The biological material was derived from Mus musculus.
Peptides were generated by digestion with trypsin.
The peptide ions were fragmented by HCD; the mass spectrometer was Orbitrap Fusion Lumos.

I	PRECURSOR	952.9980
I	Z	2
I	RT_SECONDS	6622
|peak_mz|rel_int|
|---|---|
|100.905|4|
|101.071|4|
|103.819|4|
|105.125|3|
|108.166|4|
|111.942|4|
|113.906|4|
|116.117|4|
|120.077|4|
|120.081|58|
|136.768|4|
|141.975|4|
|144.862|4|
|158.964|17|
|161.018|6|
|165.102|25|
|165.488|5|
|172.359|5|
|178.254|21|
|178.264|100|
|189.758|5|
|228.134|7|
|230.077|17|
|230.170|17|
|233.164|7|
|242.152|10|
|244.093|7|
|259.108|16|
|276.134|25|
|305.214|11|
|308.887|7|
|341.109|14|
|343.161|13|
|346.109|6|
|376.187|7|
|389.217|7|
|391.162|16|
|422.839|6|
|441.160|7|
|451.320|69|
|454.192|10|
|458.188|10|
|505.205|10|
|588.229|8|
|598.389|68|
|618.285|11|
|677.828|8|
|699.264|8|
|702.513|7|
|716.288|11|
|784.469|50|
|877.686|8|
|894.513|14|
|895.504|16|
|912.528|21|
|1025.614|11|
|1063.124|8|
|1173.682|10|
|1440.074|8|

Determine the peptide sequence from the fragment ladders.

The precursor's neutral mass is 1903.981 Da, given m/z 952.9980 and charge 2+.

Beginning at water plus a proton (19.018), read the y ions from the C-terminus:
y1 451.320: +432.302 = K(+304.21)
y2 598.389: +147.069 = F
y3 784.469: +186.080 = W
y4 912.528: +128.059 = Q
y5 1025.614: +113.086 = L/I
Going from the last y ion to the whole peptide (MH+): 879.37 = unidentified residues

The b series goes from the N-terminus, and its starting value is a proton (1.007):
b2 276.134: +275.127 = maybe F + Q; order not shown
b3 391.162: +115.028 = D
b4 505.205: +114.043 = N
b5 618.285: +113.080 = L/I

Given the precursor mass, the b ion at 618.285 and the y ion at 1025.614 break bonds that are 262.10 apart: maybe D + F, or M + M; order not shown

The steps fix <275.127>DNL<262.10>LQWFK[+304.2071], where a mass stands for residues that they leave open. Each L may be isoleucine.

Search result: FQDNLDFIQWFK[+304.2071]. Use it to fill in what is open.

FQ accounts for the 275.127 gap (calc. 275.127).
DF accounts for the 262.10 gap (calc. 262.095).
The peptide's calculated mass is 1903.979 Da.

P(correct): 99%
Peaks accounted for: y(1) = 451.320 | y(2) = 598.389 | y(3) = 784.469 | y(4) = 912.528 | y(5) = 1025.614 | b(2) = 276.134 | b(3) = 391.162 | b(4) = 505.205 | b(5) = 618.285 | y(4)-H2O = 894.513 | y(4)-NH3 = 895.504 | b(2)-NH3 = 259.108 | b(6)-NH3 = 716.288 | internal-NL = 228.134 | internal-DN = 230.077 | internal-IQ = 242.152 | internal-QD = 244.093 | internal-DNL = 343.161 | internal-LDF = 376.187 | internal-FIQ = 389.217 | internal-DNLD = 458.188 | Imm-Q = 101.071 | Imm-F = 120.081 | tag ion = 305.214